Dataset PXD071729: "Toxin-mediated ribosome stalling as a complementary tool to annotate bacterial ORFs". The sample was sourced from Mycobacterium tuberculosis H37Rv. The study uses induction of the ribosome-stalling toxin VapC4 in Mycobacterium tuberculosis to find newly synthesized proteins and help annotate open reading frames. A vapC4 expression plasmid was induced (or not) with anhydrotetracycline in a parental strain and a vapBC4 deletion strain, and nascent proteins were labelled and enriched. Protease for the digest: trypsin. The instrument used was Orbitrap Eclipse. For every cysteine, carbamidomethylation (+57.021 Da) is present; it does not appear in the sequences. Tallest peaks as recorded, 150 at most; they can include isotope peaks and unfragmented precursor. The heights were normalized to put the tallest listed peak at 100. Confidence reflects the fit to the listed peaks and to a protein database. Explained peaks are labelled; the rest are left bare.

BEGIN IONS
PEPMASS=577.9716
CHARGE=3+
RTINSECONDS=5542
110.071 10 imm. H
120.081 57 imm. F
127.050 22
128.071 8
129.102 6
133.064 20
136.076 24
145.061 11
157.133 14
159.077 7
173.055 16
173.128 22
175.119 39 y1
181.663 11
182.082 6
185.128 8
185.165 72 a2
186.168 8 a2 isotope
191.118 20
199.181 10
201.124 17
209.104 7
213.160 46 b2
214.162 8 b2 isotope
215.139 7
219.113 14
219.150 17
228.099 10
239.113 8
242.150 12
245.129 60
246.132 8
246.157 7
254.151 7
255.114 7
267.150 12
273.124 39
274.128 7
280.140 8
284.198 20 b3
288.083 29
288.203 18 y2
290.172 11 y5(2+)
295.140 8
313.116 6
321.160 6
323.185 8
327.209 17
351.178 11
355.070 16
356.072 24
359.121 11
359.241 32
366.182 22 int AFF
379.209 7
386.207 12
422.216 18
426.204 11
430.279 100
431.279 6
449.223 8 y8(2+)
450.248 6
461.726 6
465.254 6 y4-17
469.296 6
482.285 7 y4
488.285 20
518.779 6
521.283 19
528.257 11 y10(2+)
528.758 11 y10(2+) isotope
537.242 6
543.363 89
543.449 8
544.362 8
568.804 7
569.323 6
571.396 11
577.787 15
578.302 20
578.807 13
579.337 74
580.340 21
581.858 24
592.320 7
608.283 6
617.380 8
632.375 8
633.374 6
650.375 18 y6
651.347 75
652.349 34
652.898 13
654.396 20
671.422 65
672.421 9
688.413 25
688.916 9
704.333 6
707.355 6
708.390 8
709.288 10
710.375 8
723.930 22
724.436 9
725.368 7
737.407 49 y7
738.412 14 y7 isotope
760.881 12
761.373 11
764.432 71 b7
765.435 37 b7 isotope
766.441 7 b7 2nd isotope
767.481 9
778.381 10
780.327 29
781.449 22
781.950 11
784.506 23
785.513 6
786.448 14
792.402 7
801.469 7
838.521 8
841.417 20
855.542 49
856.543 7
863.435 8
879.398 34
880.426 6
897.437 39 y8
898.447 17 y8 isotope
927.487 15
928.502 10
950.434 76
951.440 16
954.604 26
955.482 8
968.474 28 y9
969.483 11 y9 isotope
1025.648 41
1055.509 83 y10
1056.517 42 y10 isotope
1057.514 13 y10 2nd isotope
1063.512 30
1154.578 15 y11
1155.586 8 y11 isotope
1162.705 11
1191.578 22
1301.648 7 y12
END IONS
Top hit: VLAFFVSACSAPGHIR (99%)
Modifications: only the fixed ones
Molecular formula: C79H122N22O20S
Cleavages seen: 13 of 15
From protein: Thioesterase TesA (tesA, P9WQD5)
Location: 124-139
Species: Mycobacterium tuberculosis
Observed mass: 1730.893 Da
Probable co-eluting peptide: GDDAAAAHAVALQIAALR, 3+, precursor 578.65. Ions: b2 at 173.06 | b3 at 288.08 | b4 at 359.12 | y3 at 359.24 | y4 at 430.28 | y5 at 543.36 | y6 at 671.42 | b8 at 709.29 | b9 at 780.33 | y7 at 784.51 | y8 at 855.54 | b10 at 879.40 | b11 at 950.43 | y10 at 1025.65 | b12 at 1063.51 | y11 at 1162.71 | b13 at 1191.58